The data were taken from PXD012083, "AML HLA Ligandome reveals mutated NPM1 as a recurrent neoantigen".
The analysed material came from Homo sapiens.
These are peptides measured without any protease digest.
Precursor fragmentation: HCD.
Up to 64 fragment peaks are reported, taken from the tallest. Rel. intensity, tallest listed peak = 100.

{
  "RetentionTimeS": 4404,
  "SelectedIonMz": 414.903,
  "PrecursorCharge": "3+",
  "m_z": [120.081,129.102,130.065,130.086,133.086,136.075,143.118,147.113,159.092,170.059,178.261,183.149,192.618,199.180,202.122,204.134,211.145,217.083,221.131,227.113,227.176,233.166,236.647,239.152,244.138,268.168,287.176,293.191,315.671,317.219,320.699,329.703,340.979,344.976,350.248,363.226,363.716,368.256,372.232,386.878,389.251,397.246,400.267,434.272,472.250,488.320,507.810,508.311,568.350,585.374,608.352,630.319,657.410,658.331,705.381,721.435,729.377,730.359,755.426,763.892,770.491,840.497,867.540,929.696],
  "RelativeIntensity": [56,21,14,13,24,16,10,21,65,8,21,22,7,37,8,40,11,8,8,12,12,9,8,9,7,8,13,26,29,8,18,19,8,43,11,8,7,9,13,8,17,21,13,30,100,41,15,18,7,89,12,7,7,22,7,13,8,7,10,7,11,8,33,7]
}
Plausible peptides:
1) SRLDWPVRTL - 0.99
Elemental formula: C56H91N17O15
Calculated monoisotopic mass: 1241.6881 Da
Intensity explained: 32%
Backbone bonds with an ion: 5 of 9
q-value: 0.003
From protein: THO complex subunit 3 (THOC3, Q96J01)
Position in protein: 263-272
Species: Homo sapiens
Residues whose order the peaks leave open: S1-R2, L3-D4, R8-L10
What each peak is: y3 389.25, y4 488.32, y5 585.37, y5²⁺ 293.19, b2 244.14, b4 472.25, b5 658.33, y5-NH3 568.35, b2-NH3 227.11, immonium W 159.09